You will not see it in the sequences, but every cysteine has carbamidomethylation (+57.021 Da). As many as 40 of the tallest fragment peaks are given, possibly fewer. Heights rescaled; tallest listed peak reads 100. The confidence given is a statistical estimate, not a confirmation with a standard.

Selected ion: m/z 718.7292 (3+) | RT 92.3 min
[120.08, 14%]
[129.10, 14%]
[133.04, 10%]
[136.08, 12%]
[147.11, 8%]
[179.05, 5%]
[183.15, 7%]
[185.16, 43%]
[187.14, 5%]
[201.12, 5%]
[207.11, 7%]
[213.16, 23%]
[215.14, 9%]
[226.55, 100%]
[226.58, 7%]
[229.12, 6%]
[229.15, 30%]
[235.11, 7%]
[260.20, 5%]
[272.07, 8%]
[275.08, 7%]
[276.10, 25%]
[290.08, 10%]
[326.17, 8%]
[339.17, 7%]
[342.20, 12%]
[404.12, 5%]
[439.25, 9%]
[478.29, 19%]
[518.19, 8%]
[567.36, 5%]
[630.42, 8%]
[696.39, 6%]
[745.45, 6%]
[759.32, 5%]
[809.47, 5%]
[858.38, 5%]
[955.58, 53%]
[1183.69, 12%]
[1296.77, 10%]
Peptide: LVELNCEIDIPIDLKELK
Posterior probability: 99%
Chemical formula: C96H164N22O31S
Calculated monoisotopic mass: 2153.1654 Da
Precursor mass error: +0.2 ppm
Bonds covered: 9 of 17
Taxon: Fervidobacterium changbaicum
Matched peaks: 129.10 (y1-H2O); 133.04 (imm. C(cam)); 147.11 (y1); 185.16 (a2); 213.16 (b2); 260.20 (y2); 326.17 (DIP internal); 342.20 (b3); 404.12 (NCE internal); 439.25 (IDIP internal); 478.29 (y8²⁺); 518.19 (CEID internal); 630.42 (y5); 696.39 (PIDLKE internal); 745.45 (y6); 955.58 (y8); 1183.69 (y10); 1296.77 (y11)

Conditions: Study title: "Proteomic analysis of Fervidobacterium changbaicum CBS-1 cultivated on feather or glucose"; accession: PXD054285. Origin (species): Fervidobacterium changbaicum. Experimental condition: strain: CBS-1; genome: CP026721. Peptides were generated by digestion with trypsin. The experiment used Orbitrap Exploris 480 as its mass spectrometer.